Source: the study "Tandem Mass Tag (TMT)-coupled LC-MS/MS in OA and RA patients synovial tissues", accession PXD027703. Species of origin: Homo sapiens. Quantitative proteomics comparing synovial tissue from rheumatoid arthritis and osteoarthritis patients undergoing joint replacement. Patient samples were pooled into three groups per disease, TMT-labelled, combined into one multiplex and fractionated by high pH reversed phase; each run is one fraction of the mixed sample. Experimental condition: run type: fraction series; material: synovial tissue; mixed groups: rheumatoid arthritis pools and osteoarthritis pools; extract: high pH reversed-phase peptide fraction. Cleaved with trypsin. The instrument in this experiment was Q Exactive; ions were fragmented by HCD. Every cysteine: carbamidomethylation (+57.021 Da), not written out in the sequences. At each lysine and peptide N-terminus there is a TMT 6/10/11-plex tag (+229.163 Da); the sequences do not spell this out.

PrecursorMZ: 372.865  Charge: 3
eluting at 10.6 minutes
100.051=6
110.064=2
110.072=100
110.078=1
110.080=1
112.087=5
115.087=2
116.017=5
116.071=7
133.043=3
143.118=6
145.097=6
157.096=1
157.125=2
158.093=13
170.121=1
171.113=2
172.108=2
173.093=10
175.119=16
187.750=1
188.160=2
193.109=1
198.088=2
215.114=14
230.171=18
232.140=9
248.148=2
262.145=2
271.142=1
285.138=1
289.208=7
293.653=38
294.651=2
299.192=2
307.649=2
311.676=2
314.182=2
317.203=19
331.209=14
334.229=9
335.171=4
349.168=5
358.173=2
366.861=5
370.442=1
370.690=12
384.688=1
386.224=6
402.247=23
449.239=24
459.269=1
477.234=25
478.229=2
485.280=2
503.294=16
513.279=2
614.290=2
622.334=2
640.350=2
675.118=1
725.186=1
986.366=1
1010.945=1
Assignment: SCHTAVGR
Est. probability: 98%
Calculated mass: 1115.5709 Da | Intensity explained: 74% | Protein: Serotransferrin (TF, P02787) | Position in protein: 468-475 | Species: Homo sapiens | Precursor neutral mass: 1115.573 Da | Stretches of unproven order: none
Fragment matches: 110.072 is Imm-H, 112.087 is Imm-R-NH3, 133.043 is Imm-C(cam), 143.118 is int AV-CO, 145.097 is int TA-CO, 157.096 is int VG, 158.093 is y1-NH3, 171.113 is int AV, 173.093 is int TA, 175.119 is y1, 215.114 is y2-NH3, 230.171 is whole tag, 232.140 is y2, 289.208 is a1, 307.649 is b3++, 311.676 is y6-H2O++, 314.182 is y3-NH3, 317.203 is b1, 331.209 is y3, 349.168 is b4-H2O++, 358.173 is b4++, 366.861 is prec-H2O+++, 384.688 is b5-H2O++, 402.247 is y4, 449.239 is a2, 477.234 is b2, 485.280 is y5-H2O, 503.294 is y5, 614.290 is b3, 622.334 is y6-H2O, 640.350 is y6